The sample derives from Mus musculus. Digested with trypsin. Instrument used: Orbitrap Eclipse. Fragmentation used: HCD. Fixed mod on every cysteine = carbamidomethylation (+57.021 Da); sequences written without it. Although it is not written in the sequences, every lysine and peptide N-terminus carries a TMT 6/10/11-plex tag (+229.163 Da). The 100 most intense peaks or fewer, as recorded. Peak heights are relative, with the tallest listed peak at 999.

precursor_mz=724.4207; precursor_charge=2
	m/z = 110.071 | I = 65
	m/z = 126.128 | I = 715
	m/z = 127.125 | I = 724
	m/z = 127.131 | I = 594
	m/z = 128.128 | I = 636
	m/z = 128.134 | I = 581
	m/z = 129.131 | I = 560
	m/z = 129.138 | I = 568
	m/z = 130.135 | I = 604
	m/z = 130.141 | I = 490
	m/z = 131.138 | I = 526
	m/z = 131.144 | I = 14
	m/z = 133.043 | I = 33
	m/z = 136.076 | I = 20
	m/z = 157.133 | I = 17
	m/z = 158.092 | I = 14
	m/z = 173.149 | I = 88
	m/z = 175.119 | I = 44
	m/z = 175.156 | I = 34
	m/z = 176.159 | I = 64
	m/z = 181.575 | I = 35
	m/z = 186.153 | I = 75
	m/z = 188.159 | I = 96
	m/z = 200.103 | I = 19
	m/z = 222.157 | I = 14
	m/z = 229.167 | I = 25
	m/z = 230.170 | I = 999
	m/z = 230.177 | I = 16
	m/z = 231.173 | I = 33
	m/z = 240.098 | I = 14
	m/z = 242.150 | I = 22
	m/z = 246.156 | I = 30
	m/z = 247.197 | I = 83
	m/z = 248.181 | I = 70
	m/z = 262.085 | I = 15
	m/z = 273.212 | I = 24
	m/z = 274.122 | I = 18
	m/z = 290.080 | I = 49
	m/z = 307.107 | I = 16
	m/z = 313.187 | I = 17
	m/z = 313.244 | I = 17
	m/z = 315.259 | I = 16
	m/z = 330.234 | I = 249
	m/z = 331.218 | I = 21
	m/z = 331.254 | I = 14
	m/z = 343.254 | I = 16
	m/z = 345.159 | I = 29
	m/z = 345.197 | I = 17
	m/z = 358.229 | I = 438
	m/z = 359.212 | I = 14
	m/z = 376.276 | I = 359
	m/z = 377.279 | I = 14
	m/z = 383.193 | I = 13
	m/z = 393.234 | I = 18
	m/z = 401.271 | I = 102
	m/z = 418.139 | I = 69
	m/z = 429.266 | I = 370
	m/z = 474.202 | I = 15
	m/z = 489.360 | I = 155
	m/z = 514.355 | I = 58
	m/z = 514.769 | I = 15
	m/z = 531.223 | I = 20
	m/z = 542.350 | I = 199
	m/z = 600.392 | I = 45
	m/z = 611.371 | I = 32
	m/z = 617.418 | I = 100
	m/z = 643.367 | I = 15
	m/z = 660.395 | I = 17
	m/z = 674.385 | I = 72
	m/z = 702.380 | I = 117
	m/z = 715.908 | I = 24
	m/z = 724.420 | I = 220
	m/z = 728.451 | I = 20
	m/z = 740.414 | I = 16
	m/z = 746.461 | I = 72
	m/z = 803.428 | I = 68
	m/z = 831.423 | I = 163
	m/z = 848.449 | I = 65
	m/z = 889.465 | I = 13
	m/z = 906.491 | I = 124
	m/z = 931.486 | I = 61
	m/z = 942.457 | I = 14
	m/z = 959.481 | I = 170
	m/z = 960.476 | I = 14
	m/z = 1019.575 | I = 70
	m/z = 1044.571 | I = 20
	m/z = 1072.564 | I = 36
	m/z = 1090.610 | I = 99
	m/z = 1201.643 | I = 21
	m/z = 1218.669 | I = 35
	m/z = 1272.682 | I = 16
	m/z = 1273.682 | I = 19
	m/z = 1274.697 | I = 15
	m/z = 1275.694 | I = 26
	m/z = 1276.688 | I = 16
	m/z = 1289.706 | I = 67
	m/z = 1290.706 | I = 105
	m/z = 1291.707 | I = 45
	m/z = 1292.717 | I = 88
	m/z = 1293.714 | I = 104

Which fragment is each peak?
{"376.28": "y1 +K", "489.36": "y2 +L", "617.42": "y3 +Q", "746.46": "y4 +E", "906.49": "y5 +C", "1019.58": "y6 +L", "1090.61": "y7 +A", "358.23": "b1 +Q", "429.27": "b2 +A", "542.35": "b3 +L", "702.38": "b4 +C", "831.42": "b5 +E", "959.48": "b6 +Q", "1072.56": "b7 +L", "600.39": "y3-NH3", "728.45": "y4-H2O", "889.47": "y5-NH3", "942.46": "b6-NH3", "330.23": "a1", "401.27": "a2", "514.36": "a3", "674.39": "a4", "803.43": "a5", "931.49": "a6", "1044.57": "a7", "715.91": "p-NH3^2+", "724.42": "p^2+", "242.15": "internal QL", "262.09": "internal CE-CO", "274.12": "internal LC", "290.08": "internal CE", "345.16": "internal ALC", "418.14": "internal CEQ", "474.20": "internal ALCE", "531.22": "internal LCEQ", "133.04": "imm. C(cam)", "230.17": "whole tag", "126.13": "tag reporter", "127.13": "tag reporter", "127.13": "tag reporter", "128.13": "tag reporter", "128.13": "tag reporter", "129.13": "tag reporter", "129.14": "tag reporter", "130.14": "tag reporter", "130.14": "tag reporter", "131.14": "tag reporter", "131.14": "tag reporter", "231.17": "whole tag M+1", "377.28": "y1 M+1", "960.48": "b6 M+1"}

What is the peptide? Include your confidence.
QALCEQLK
ID confidence: very high

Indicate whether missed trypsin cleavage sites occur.
Missed sites: 0.

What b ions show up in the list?
b1, b2, b3, b4, b5, b6 and b7.

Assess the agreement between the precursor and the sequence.
Referenced to the computed m/z of 724.4208, the error is -0.1 ppm.

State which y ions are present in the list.
y1, y2, y3, y4, y5, y6 and y7.